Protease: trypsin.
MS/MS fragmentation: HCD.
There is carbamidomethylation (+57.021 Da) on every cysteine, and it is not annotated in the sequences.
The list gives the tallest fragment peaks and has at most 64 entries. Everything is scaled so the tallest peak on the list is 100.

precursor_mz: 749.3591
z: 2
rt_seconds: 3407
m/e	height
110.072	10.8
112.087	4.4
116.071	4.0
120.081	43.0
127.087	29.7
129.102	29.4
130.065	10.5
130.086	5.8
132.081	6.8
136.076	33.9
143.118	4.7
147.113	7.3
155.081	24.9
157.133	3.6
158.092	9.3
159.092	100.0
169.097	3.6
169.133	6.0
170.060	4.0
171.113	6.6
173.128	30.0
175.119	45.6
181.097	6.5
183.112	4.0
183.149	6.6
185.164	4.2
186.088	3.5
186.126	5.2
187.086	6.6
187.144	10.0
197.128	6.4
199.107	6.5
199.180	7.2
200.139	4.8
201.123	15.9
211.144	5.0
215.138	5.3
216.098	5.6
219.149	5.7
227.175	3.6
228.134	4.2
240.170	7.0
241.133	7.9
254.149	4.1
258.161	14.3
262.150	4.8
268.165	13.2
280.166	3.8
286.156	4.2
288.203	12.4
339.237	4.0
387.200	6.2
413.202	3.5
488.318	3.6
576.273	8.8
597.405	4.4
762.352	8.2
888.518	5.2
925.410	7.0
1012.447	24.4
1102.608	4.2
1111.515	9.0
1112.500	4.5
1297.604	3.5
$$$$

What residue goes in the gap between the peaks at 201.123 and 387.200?
Subtraction gives 186.077, which matches the residue mass of tryptophan (W) (186.079).

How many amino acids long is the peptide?
Length: 12 residues.

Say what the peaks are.
175.12 is y1 +R; 576.27 is y5; 762.35 is y6 +W; 925.41 is y7 +Y; 1012.45 is y8 +S; 1111.52 is y9 +V; 1297.60 is y10 +W; 201.12 is b2 +SI; 387.20 is b3 +W; 158.09 is y1-17; 183.11 is b2-18; 173.13 is a2; 216.10 is int. SQ; 258.16 is int. WV-28; 286.16 is int. WV; 112.09 is imm(R-17); 136.08 is imm(Y); 159.09 is imm(W)

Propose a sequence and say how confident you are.
SIWVSYWSQADR (prob. 99%)

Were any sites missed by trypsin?
Missed cleavages: none.

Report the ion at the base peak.
m/z 159.092 is assigned as imm(W), that is, the immonium ion of tryptophan.